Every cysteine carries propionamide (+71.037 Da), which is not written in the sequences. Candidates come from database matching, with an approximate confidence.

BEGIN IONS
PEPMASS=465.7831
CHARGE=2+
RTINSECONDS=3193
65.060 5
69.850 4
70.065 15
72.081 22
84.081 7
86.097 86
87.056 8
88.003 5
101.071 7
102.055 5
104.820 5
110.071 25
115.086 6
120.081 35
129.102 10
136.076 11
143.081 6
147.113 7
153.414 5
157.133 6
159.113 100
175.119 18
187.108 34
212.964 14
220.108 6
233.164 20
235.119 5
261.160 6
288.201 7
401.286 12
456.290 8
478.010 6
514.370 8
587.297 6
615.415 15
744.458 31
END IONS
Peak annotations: imm. V (72.081), imm. L/I (86.097), imm. E (102.055), a2 (159.113), y1 (175.119), b2 (187.108), y2 (288.201), y3 (401.286), y4 (514.370), y5 (615.415), y6 (744.458)
Candidate sequences:
#1 SVETLLLR | firm
Mods: none
Elemental formula: C41H75N11O13
Precursor error: -3.2 ppm
Explained intensity: 59%
Backbone bonds with an ion: 6 of 7
Protein: Complex I assembly factor ACAD9, mitochondrial (ACAD9, A0A3Q1MP25)
Taxon: Bos taurus
Residues whose order the peaks leave open: S1-V2

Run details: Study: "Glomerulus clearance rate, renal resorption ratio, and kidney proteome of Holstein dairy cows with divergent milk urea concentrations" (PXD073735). The sample was taken from Bos taurus. The sample: strain: German Holstein; material: kidney cortex and medulla; medium: total mixed ration, 15% crude protein. The enzyme used for digestion was trypsin. Instrument used: Q Exactive HF.